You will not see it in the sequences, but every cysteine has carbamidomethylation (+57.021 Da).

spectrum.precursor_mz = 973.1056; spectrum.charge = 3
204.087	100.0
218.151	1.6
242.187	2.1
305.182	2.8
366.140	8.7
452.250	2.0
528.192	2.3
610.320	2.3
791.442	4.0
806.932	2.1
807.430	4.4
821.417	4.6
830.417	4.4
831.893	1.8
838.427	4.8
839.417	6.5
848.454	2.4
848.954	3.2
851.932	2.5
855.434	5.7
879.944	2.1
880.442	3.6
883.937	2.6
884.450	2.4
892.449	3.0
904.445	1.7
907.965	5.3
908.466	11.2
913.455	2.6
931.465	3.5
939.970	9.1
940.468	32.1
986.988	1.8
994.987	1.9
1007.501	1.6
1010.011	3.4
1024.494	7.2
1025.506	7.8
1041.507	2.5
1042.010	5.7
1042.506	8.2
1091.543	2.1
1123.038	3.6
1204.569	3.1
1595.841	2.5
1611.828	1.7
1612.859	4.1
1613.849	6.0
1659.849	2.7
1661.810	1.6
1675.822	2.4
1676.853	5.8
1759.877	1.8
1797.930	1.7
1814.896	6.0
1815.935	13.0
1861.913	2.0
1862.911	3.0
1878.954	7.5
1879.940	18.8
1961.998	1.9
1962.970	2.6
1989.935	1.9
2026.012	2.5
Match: IKIM[Oxidation]ESHPNGTFSAK plus an N-glycan near 1241 Da; its composition is open, strong, 90%
Peaks accounted for:
204.087	100.0 [oxonium HexNAc]
218.151	1.6 [y2]
242.187	2.1 [b2]
305.182	2.8 [y3]
366.140	8.7 [oxonium HexHexNAc]
452.250	2.0 [y4]
528.192	2.3 [oxonium Hex2HexNAc]
610.320	2.3 [y6]
791.442	4.0 [b7-CH4SO]
806.932	2.1 [?]
807.430	4.4 [?]
821.417	4.6 [y8]
830.417	4.4 [?]
831.893	1.8 [?]
838.427	4.8 [b7-NH3]
839.417	6.5 [?]
848.454	2.4 [?]
848.954	3.2 [?]
851.932	2.5 [?]
855.434	5.7 [b7]
879.944	2.1 [?]
880.442	3.6 [?]
883.937	2.6 [?]
884.450	2.4 [?]
892.449	3.0 [?]
904.445	1.7 [?]
907.965	5.3 [?]
908.466	11.2 [?]
913.455	2.6 [?]
931.465	3.5 [?]
939.970	9.1 [Y1 2+]
940.468	32.1 [y9-H2O]
986.988	1.8 [?]
994.987	1.9 [?]
1007.501	1.6 [?]
1010.011	3.4 [?]
1024.494	7.2 [?]
1025.506	7.8 [?]
1041.507	2.5 [Y2 2+]
1042.010	5.7 [Y2 2+ isotope]
1042.506	8.2 [Y2 2+ 2nd isotope]
1091.543	2.1 [?]
1123.038	3.6 [?]
1204.569	3.1 [?]
1595.841	2.5 [?]
1611.828	1.7 [?]
1612.859	4.1 [?]
1613.849	6.0 [?]
1659.849	2.7 [?]
1661.810	1.6 [?]
1675.822	2.4 [Y0]
1676.853	5.8 [?]
1759.877	1.8 [?]
1797.930	1.7 [?]
1814.896	6.0 [?]
1815.935	13.0 [?]
1861.913	2.0 [?]
1862.911	3.0 [?]
1878.954	7.5 [Y1]
1879.940	18.8 [?]
1961.998	1.9 [?]
1962.970	2.6 [?]
1989.935	1.9 [?]
2026.012	2.5 [?]

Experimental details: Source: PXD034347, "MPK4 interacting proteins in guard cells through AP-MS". Sample organism: Arabidopsis thaliana. Sample conditions: treatment: bait: anti-FLAG immunoprecipitation; extract: anti-FLAG immunoprecipitate. The proteins underwent trypsin digestion. Fragment spectra were generated by HCD and measured on Q Exactive.